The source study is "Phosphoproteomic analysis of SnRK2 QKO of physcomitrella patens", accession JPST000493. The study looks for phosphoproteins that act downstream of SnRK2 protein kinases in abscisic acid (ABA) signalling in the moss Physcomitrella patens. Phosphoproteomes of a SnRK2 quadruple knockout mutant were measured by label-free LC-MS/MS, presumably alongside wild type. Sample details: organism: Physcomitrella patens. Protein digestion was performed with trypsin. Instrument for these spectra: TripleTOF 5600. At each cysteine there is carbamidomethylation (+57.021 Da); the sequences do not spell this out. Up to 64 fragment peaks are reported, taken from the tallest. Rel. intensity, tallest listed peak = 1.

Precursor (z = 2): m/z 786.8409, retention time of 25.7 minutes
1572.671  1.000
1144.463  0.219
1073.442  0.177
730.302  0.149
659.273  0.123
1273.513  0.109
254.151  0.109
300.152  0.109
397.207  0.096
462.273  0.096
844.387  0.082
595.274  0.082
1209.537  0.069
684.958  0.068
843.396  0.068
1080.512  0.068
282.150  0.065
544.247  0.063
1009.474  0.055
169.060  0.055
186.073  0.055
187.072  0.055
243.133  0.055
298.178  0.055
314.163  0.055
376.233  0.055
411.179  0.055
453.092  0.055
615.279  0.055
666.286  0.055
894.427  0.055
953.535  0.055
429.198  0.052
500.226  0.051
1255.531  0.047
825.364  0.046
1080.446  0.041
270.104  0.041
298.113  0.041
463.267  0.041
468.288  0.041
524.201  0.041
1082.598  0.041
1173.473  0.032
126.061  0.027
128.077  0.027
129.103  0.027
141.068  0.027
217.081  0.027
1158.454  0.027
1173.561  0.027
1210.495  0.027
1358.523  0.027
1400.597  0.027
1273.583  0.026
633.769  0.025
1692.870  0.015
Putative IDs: {"EGIEADDLADM[+15.9949]YSK": "99%"}
Modifications: oxidation on M11
Elemental formula: C65H101N15O28S
Precursor mass error: +0.7 ppm
Intensity explained: 60%
Backbone bonds with an ion: 8 of 13
Neutral mass: 1571.667 Da
Order not fixed by the main ion series: E1-G2, L8-A9, Y12-K14
Ion assignments:
129.10: y1-H2O+
169.06: b2-H2O+
187.07: b2+
282.15: b3-H2O+
300.15: b3+
397.21: y3+
429.20: b4+
500.23: b5+
544.25: y4+
595.27: y5-CH4SO+
659.27: y5+
730.30: b7+
825.36: b8-H2O+
843.40: y7+
1073.44: y9+
1144.46: y10+
1158.45: b11-H2O+
1255.53: y11-H2O+
1273.51: y11+
1572.67: precursor+